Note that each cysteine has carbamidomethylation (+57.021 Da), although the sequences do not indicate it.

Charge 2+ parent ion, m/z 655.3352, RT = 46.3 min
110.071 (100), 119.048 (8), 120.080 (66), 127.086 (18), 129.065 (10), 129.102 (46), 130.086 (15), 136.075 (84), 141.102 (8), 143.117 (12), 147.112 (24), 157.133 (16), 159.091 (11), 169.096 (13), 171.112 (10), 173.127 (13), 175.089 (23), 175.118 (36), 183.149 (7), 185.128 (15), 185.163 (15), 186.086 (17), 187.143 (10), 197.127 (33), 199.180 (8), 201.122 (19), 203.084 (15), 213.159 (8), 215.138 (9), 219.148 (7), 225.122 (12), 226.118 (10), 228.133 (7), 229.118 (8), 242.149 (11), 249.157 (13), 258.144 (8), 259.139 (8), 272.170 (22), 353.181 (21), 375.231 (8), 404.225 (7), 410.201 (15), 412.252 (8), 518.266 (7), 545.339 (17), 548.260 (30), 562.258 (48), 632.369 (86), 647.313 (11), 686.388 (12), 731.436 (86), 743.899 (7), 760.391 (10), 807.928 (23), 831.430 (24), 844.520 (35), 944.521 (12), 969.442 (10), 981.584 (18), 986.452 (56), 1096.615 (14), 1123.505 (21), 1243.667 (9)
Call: AMYLALENWAK
Est. probability: 99%
Modifications: none
Formula: C61H92N14O16S
Precursor error: +1.7 ppm
Matched intensity: 23%
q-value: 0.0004
Peak annotations:
m/z 147.112: y1
m/z 404.225: y3
m/z 518.266: y4
m/z 647.313: y5
m/z 760.391: y6
m/z 831.430: y7
m/z 944.521: y8
m/z 203.084: b2
m/z 129.102: y1-18
m/z 130.086: y1-17
m/z 201.122: y2-17
m/z 175.089: a2
m/z 136.075: immonium Y
m/z 159.091: immonium W

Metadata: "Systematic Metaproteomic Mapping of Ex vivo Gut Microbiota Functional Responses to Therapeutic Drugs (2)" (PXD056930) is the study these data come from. Experimental condition: organism: human gut metagenome; material: feces (ex vivo cultured gut microbiota). Enzyme used for proteolysis: trypsin. Instrument and fragmentation method: Orbitrap Exploris 480, HCD.